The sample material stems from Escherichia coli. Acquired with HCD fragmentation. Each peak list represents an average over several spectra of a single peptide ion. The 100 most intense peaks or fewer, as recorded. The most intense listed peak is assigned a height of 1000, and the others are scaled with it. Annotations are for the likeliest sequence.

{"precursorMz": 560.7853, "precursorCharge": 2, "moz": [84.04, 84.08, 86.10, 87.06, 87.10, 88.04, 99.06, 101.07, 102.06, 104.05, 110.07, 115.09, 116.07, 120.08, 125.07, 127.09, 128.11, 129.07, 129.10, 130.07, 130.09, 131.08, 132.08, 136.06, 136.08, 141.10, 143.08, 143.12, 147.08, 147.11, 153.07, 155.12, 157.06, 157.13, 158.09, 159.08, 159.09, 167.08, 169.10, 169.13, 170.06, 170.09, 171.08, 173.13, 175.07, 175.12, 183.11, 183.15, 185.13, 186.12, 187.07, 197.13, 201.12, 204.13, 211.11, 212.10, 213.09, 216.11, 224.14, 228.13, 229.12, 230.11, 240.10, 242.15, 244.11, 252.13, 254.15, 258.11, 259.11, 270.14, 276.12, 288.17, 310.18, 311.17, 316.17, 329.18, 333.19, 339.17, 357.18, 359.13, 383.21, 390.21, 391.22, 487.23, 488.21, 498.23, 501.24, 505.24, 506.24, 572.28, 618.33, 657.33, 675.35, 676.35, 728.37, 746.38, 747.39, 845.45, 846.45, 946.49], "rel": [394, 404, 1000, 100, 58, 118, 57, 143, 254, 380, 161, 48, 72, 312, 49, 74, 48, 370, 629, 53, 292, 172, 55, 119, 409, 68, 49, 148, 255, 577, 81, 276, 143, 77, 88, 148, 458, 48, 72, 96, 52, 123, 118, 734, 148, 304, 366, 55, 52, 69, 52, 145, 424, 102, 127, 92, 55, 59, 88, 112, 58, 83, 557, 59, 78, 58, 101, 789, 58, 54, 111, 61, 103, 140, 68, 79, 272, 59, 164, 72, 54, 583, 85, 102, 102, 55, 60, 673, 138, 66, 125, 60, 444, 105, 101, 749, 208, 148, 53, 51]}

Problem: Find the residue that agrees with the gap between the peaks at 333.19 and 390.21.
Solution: Measured gap 57.02 versus residue mass 57.02: a match to glycine (G).

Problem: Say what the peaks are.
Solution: 84.08 imm K-NH3, 86.10 imm L/I, 87.10 imm L/I isotope, 129.10 y(1)-H2O, 130.09 y(1)-NH3, 147.08 a(2), 147.11 y(1), 157.06 b(2)-H2O, 159.09 imm W, 175.07 b(2), 228.13 internal VAG, 242.15 internal AGL, 258.11 b(3)-H2O, 259.11 b(3)-H2O isotope, 276.12 b(3), 316.17 y(2)-NH3, 329.18 internal TVAG, 333.19 y(2), 357.18 b(4)-H2O, 359.13 internal N(deam)GW, 390.21 y(3), 391.22 y(3) isotope, 487.23 y(4)-H2O, 488.21 y(4)-NH3, 505.24 y(4), 506.24 y(4) isotope, 618.33 y(5), 675.35 y(6), 676.35 y(6) isotope, 746.38 y(7), 747.39 y(7) isotope, 845.45 y(8), 846.45 y(8) isotope, 946.49 y(9)

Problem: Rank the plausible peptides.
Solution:
1) SSTVAGLN(deam)GWK	99%

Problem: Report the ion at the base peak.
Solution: The m/z 86.10 peak is imm L/I, meaning the immonium ion of leucine or isoleucine.